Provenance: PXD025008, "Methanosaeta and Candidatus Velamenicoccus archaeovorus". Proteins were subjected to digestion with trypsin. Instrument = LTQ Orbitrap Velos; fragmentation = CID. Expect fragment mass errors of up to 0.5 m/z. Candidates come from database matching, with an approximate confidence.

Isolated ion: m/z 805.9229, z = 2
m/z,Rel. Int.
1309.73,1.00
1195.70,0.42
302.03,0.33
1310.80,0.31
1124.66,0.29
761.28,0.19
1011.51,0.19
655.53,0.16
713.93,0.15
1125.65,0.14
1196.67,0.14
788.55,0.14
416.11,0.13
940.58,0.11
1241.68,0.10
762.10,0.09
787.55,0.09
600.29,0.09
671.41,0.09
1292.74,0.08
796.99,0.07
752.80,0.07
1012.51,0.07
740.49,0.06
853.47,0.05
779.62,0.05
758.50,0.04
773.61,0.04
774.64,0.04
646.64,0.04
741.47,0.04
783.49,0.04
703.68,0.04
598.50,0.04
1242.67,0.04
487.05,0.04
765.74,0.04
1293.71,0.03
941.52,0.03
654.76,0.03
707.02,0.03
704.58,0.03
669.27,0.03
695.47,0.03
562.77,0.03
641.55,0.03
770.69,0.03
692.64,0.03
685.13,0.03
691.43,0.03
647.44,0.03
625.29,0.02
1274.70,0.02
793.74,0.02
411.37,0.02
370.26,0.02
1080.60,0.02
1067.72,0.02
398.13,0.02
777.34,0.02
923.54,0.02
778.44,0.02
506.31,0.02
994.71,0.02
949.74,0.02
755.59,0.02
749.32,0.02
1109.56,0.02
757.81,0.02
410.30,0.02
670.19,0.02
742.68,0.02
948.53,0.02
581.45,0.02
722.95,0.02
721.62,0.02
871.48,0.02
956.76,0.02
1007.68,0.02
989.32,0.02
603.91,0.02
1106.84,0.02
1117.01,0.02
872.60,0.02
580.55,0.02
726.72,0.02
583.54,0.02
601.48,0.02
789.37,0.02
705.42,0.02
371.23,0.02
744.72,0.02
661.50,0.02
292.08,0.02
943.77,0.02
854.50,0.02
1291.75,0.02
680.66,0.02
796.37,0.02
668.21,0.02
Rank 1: ALGKPTGDLSALANPDA
Assignment confidence: 99%
Runners-up: none found
Modified residues: none
Chemical formula: C69H115N19O25
Intensity explained: 68%
Neutral mass: 1609.831 Da
Peptide ends: one end was not made by the enzyme
Stretches of unproven order: A1-L2, G3-K4, P5-G7, D8-L9, P15-A17
Fragment assignments: 302.03 y3, 370.26 b4, 398.13 y4-H2O, 416.11 y4, 487.05 y5, 600.29 y6, 601.48 y6 13C, 625.29 b7, 655.53 b14++, 671.41 y7, 713.93 y15++, 758.50 y8, 761.28 b16++ or y16-H2O++, 796.99 p-H2O++, 923.54 b10-NH3, 940.58 b10, 941.52 b10 13C, 1011.51 b11, 1012.51 b11 13C, 1124.66 b12, 1125.65 b12 13C, 1195.70 b13, 1196.67 b13 13C, 1241.68 y13, 1242.67 y13 13C, 1292.74 b14-NH3, 1293.71 b14-NH3 13C, 1309.73 b14, 1310.80 b14 13C